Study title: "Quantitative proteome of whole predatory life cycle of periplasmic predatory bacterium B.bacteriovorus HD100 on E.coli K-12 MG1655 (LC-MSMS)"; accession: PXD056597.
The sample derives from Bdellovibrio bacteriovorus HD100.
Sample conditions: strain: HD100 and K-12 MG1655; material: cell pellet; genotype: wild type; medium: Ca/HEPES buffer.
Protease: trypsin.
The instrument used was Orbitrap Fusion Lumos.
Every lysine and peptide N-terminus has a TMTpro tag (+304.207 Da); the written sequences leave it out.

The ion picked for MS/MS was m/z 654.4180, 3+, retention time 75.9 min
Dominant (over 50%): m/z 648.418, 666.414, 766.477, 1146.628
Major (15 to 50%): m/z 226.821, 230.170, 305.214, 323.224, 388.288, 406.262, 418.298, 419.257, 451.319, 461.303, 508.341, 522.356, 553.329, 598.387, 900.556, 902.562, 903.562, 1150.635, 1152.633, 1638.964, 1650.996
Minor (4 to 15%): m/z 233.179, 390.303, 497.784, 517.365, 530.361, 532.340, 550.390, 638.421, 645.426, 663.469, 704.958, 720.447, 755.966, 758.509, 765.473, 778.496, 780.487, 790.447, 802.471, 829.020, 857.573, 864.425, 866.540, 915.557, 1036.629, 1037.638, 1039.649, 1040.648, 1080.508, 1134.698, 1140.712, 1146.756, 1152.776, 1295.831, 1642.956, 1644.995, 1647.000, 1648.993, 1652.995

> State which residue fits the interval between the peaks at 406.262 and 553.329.
The spacing comes out at 147.067. That corresponds to phenylalanine (F), residue mass 147.068.

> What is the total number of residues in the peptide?
Its length is 9 residues.

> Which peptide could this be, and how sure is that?
#1 TFLPKPFAK (high)

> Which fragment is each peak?
766.48 = y4+, 666.41 = b3+, 648.42 = y6++, 451.32 = y1+, 553.33 = b2+, 598.39 = b5++, 305.21 = tag ion, 406.26 = b1+, 522.36 = y2+, 1295.83 = y6+, 638.42 = a3+, 720.45 = b7++, 755.97 = b8++, 704.96 = y7++, 778.50 = y8++

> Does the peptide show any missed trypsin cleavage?
There are none.